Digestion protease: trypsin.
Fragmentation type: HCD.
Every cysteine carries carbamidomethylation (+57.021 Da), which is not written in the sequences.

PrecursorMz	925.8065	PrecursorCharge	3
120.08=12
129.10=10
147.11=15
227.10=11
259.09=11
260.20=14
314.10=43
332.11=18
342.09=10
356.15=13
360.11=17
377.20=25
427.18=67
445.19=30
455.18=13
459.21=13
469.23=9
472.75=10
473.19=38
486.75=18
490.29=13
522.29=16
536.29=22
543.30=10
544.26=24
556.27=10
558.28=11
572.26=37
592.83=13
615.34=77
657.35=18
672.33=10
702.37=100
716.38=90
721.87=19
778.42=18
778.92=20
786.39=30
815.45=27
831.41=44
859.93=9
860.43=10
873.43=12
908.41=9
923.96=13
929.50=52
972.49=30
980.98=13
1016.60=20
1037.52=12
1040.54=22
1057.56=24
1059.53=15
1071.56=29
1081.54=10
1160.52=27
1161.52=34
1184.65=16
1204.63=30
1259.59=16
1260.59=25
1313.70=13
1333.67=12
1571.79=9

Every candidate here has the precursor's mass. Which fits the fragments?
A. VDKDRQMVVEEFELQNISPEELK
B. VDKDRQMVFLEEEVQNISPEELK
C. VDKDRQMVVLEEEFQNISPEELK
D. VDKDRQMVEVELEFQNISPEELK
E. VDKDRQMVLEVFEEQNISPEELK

C
How many b and y ions does each candidate match? 17 for A, 15 for B, 26 for C, 20 for D and 18 for E.

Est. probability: 99%
Peak assignments: y1 +K (147.11) | y2 +L (260.20) | y5 +PEE (615.34) | y6 +S (702.37) | y7 +I (815.45) | y8 +N (929.50) | y9 +Q (1057.56) | y10 +F (1204.63) | y11 +E (1333.67) | y18²⁺ (1081.54) | b7 (873.43) | b8 +V (972.49) | b8²⁺ (486.75) | b9 +V (1071.56) | b9²⁺ (536.29) | b10 +L (1184.65) | b10²⁺ (592.83) | b11 +E (1313.70) | b11²⁺ (657.35) | b12²⁺ +E (721.87) | b13 +E (1571.79) | b13²⁺ (786.39) | b14²⁺ +F (859.93) | b15²⁺ +Q (923.96) | b16²⁺ +N (980.98) | b17²⁺ +I (1037.52) | y1-H2O (129.10) | y9-NH3 (1040.54) | int(PE) (227.10) | int(EE) (259.09) | int(PEE) (356.15) | int(PEEL) (469.23) | imm(F) (120.08) | b14²⁺+i (860.43)